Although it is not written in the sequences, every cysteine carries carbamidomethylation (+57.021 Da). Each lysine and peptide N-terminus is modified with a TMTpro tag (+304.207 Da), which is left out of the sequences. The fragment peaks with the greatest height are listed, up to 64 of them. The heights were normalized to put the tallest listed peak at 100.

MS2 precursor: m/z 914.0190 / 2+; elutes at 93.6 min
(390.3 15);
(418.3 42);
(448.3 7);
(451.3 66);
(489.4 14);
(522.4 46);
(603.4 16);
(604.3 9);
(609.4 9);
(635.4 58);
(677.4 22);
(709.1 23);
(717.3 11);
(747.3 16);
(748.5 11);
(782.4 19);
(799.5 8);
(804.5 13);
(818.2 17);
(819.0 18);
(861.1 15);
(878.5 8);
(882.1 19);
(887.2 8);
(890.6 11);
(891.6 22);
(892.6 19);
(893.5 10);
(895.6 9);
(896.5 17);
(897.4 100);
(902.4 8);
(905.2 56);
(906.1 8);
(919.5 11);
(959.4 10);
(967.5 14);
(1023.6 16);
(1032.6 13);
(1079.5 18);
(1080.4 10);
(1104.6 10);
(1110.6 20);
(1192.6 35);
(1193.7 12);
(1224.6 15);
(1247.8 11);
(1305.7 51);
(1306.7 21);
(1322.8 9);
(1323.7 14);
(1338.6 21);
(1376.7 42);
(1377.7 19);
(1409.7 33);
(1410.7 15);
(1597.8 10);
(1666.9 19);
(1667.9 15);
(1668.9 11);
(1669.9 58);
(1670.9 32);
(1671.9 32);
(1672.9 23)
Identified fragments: 451.3 is y1, 522.4 is y2, 635.4 is y3, 748.5 is y4, 1023.6 is y6, 1110.6 is y7, 1224.6 is y8, 1338.6 is y9, 1409.7 is y10, 418.3 is b1, 489.4 is b2, 603.4 is b3, 717.3 is b4, 804.5 is b5, 919.5 is b6, 1079.5 is b7, 1192.6 is b8, 1305.7 is b9, 1376.7 is b10, 902.4 is b6-NH3, 390.3 is a1, 905.2 is prec-H2O^2+, 1080.4 is b7 13C, 1193.7 is b8 13C, 1306.7 is b9 13C, 1377.7 is b10 13C, 1410.7 is y10 13C
Best candidate: LANNSDCILAK, almost certain
PTMs: only the fixed ones; Formula: C66[13C]14H137N17[15N]4O24S; Precursor mass error: +0.9 ppm; Cleavages seen: 10 of 10; Protein match: Fanconi anemia group J protein (BRIP1, Q9BX63); Position in protein: 1158-1168; Species: Homo sapiens; Observed mass: 1826.023 Da; Order taken from the database: none

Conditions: The sample under study is from Homo sapiens. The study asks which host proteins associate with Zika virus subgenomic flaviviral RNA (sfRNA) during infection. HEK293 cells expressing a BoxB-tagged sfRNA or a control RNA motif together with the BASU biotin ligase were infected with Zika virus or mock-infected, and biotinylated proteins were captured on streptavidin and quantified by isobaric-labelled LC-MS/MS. Sample conditions: strain: HEK293; material: streptavidin pulldown of cell lysate; extract: biotinylated proteins (BASU proximity labelling, streptavidin enrichment); mixed conditions: ZIKV sfRNA-BoxB or control RNA motif, Zika virus or mock infection. Protease: trypsin. MS instrument: Q Exactive HF | fragmentation: CID. Fragment tolerance: 0.5 m/z.